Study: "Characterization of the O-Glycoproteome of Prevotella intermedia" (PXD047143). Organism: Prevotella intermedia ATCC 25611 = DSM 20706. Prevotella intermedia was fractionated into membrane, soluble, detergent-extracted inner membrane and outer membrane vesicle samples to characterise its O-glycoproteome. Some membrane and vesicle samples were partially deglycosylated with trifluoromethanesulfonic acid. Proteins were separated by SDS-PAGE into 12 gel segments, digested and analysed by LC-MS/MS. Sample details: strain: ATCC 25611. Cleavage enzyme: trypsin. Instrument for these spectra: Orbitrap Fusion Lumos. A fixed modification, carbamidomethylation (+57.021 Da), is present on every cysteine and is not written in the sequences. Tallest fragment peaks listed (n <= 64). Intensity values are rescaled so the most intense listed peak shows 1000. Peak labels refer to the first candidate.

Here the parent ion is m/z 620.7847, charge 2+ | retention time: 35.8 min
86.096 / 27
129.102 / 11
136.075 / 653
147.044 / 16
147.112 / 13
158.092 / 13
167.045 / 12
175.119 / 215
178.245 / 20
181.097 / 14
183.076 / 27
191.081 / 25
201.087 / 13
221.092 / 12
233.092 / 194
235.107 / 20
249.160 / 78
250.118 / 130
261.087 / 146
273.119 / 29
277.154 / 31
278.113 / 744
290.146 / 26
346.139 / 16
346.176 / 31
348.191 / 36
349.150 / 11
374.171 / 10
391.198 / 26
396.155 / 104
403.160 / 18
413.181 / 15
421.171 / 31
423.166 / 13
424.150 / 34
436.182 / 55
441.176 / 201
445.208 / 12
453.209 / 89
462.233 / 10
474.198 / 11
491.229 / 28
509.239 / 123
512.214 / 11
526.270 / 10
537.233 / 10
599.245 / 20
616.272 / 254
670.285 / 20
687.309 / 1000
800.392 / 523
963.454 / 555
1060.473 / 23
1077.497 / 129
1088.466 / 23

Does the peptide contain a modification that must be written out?
No modifications to list.

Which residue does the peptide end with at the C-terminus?
Arginine (R).

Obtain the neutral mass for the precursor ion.
It comes to 1239.555 Da, via (m/z − 1.00728) × 2.

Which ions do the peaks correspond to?
y1 +R 175.119, y2 +D 290.146, y3 +Y 453.209, y4 +Y 616.272, y5 +A 687.309, y6 +I 800.392, y7 +Y 963.454, y8 +N 1077.497, b2 +YN 278.113, b3 +Y 441.176, y1-NH3 158.092, y2-NH3 273.119, y3-NH3 436.182, y4-NH3 599.245, y5-NH3 670.285, y8-NH3 1060.473, b2-NH3 261.087, b3-H2O 423.166, b3-NH3 424.150, b4-NH3 537.233, a2 250.118, a3 413.181, int(AY) 235.107, int(YI-CO) 249.160, int(YI) 277.154, int(YIA) 348.191, int(NYI) 391.198, int(NYIA) 462.233, L/I immonium 86.096, Y immonium 136.075

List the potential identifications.
YNYIAYYDR
Confidence: 0.99

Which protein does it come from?
Uncharacterized protein (CTM46_00960, A0A2D3LHS0), residues 366 to 374; the same sequence is also encoded elsewhere (other genes: 13).